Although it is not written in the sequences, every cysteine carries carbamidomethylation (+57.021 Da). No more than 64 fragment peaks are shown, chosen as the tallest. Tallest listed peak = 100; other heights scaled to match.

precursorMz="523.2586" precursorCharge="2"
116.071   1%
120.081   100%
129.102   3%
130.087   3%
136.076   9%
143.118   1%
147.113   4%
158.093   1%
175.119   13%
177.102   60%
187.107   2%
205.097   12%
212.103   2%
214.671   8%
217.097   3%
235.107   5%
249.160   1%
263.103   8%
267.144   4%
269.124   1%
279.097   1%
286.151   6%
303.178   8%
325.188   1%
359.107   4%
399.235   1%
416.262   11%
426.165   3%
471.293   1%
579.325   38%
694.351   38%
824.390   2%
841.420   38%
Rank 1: GFFDYIQR (99%)
Modified residues: none
Elemental formula: C50H68N12O13
Explained intensity: 90%
Cleavages seen: 6 of 7
Source protein: Uncharacterized protein (LOC100822708, I1IVX7)
Taxon: Brachypodium distachyon
Order not shown by the fragments: G1-F2
Peak identities:
- 120.081: F immonium
- 177.102: a2
- 841.420: y6
- 694.351: y5
- 579.325: y4
- 175.119: y1
- 205.097: b2
- 416.262: y3
- 136.076: Y immonium
- 303.178: y2
- 263.103: internal-FD
- 286.151: y2-NH3
- 235.107: internal-FD-CO
- 426.165: internal-FDY
- 824.390: y6-NH3
- 158.093: y1-NH3
- 399.235: y3-NH3
- 279.097: internal-DY

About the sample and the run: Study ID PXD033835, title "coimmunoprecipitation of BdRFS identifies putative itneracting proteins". Sample source (organism): Brachypodium distachyon. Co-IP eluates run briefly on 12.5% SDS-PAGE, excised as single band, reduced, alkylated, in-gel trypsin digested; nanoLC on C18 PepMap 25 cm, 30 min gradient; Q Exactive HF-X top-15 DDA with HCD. Sample conditions: material: leaf; health: healthy; extract: co-immunoprecipitation eluate, in-gel trypsin digest. Proteolysis: trypsin. Fragment peaks have been charge-reduced to 1+ wherever their charge could be determined.